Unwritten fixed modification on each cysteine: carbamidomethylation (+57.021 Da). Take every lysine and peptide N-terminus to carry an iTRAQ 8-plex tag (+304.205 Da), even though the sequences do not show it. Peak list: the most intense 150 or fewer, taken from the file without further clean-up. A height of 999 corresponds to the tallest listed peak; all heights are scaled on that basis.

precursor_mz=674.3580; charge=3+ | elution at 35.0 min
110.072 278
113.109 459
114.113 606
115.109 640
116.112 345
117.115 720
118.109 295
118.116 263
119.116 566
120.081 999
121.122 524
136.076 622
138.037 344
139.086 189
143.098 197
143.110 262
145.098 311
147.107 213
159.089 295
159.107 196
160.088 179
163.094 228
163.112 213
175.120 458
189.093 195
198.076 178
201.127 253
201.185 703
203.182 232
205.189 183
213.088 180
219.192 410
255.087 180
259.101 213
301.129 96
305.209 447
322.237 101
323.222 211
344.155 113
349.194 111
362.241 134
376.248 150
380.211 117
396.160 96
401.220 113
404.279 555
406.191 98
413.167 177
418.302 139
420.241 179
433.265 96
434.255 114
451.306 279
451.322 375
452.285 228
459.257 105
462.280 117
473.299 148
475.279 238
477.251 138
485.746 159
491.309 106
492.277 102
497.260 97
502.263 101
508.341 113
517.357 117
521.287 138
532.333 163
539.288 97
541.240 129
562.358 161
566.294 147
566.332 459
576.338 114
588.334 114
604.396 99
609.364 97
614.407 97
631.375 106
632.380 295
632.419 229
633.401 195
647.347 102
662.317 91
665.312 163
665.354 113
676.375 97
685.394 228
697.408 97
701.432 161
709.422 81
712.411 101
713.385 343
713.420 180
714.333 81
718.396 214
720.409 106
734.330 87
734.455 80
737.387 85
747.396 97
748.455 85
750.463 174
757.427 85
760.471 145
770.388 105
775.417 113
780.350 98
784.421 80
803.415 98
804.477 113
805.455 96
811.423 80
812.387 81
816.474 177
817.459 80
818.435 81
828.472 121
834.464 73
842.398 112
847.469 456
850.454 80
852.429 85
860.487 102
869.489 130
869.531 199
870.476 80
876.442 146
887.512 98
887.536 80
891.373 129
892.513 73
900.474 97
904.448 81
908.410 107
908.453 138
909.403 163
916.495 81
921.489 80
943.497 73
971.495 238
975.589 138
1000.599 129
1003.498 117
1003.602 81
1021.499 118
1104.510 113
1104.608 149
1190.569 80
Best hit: VIDPASILQDTSASGSR
Reliability: good
Calculated monoisotopic mass: 2020.0744 Da | Intensity explained: 26% | Cleavages seen: 11 of 16 | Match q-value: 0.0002 | Measured neutral mass: 2020.052 Da
Matched peaks: 113.109 is reporter; 114.113 is reporter; 115.109 is reporter; 116.112 is reporter; 117.115 is reporter; 118.109 is reporter; 118.116 is reporter; 119.116 is reporter; 121.122 is reporter; 160.088 is y3²⁺; 175.120 is y1; 404.279 is b1; 477.251 is y5; 517.357 is b2; 604.396 is a3; 632.380 is b3; 665.312 is y7; 780.350 is y8; 869.489 is b6-H2O; 887.512 is b6; 891.373 is y9-NH3; 908.410 is y9; 1000.599 is b7; 1003.498 is y10-H2O; 1021.499 is y10

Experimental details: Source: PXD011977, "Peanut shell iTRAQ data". The sample under study is from Arachis hypogaea. Experimental condition: run type: fraction series; material: shell; extract: high-pH reversed-phase peptide fraction; itraq channels: mixed treatment conditions. The peptides come from proteins digested with trypsin. Mass spectrometer used: TripleTOF 5600.